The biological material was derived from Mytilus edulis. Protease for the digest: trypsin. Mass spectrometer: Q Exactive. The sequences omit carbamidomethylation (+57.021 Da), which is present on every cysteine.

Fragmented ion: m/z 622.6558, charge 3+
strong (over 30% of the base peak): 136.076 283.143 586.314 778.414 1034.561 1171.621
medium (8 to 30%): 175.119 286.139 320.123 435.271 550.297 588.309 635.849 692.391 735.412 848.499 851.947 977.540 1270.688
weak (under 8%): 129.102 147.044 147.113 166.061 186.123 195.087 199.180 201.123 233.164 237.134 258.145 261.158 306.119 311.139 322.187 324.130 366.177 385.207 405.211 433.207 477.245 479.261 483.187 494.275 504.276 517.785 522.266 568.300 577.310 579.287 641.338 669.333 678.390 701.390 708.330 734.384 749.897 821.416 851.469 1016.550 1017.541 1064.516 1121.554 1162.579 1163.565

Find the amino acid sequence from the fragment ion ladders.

Neutral mass 1864.946 Da (precursor m/z 622.6558, 3+).

From the C-terminus, the y series, with water plus one proton (19.018) as its origin:
y1 175.119: +156.101 = R
y2 322.187: +147.068 = F
y3 435.271: +113.084 = L/I
y4 550.297: +115.026 = D
y5 678.390: +128.093 = K
y6 735.412: +57.022 = G
y7 848.499: +113.087 = L/I
y8 977.540: +129.041 = E
y9 1034.561: +57.021 = G
y10 1171.621: +137.060 = H
y11 1270.688: +99.067 = V
Final y -> MH+: 595.26 = a gap that this step does not resolve

b series read N-terminus first; origin at a proton (1.007):
b2 311.139: +310.132 = possibly F + Y
b4 483.187: +172.048 = possibly D + G

Joining the ladders at b 483.187 and y 1270.688: 113.09 = L/I

Reading, N- to C-terminus: [310.132 Da][172.048 Da]LVHGELGKDLFR (unresolved stretches are given as masses). Mass does not tell L from I, so L stands for either.

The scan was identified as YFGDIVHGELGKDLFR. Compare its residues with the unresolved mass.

The gap of 310.132 is YF, calculated 310.132.
The gap of 172.048 is GD, calculated 172.048.
Its calculated mass is 1864.947 Da, and the precursor gives 1864.946.

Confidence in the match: almost certain
Peak annotations:
mz,ion
136.076,Y immonium
175.119,y1
186.123,internal GK
195.087,internal HG
233.164,internal LF-CO
237.134,internal VH
261.158,internal LF
283.143,a2
286.139,internal GDI
306.119,internal HGE-H2O
311.139,b2
320.123,internal FGD
322.187,y2
324.130,internal HGE
385.207,internal GDIV
433.207,internal FGDI
435.271,y3
483.187,b4
517.785,y9 2+
550.297,y4
568.300,y15 3+
577.310,y10-H2O 2+
586.314,y10 2+
635.849,y11 2+
678.390,y5
692.391,y12 2+
735.412,y6
749.897,y13 2+
778.414,y14 2+
848.499,y7
851.947,y15 2+
977.540,y8
1016.550,y9-H2O
1017.541,y9-NH3
1034.561,y9
1171.621,y10
1270.688,y11